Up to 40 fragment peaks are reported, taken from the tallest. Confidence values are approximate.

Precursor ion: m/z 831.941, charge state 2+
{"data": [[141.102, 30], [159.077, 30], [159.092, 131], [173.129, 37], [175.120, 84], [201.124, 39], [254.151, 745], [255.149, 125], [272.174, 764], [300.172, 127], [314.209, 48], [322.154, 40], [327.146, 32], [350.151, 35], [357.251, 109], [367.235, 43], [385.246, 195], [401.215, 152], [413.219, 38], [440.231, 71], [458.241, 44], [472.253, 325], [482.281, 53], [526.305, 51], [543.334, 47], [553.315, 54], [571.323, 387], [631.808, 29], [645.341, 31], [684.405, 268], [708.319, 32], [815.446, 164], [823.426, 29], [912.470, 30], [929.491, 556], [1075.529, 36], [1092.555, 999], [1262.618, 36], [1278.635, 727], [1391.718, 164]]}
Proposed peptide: ASILWYNMLVAEPR
Confidence in the match: 99%
Modifications: none
Molecular formula: C77H119N19O20S
Theoretical neutral mass: 1661.8599 Da
Explained intensity: 94%
From protein: Signal transducer and activator of transcription 1-alpha/beta (STAT1, P42224)
Species: Homo sapiens
Fragment matches:
159.077	b2
159.092	imm W
173.129	int SI-CO
175.120	y1
201.124	int SI
254.151	b3-H2O
255.149	y2-NH3
272.174	y2
300.172	int LW
314.209	int SIL
322.154	int WY-CO
350.151	int WY
357.251	a4
367.235	b4-H2O
385.246	b4
401.215	y3
458.241	int NMLV
472.253	y4
543.334	a5
553.315	b5-H2O
571.323	b5
684.405	y6
815.446	y7
823.426	prec-NH3²⁺
912.470	y8-NH3
929.491	y8
1075.529	b9-NH3
1092.555	b9
1278.635	y10
1391.718	b12

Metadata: The sample was obtained from Homo sapiens. Acquired with HCD fragmentation.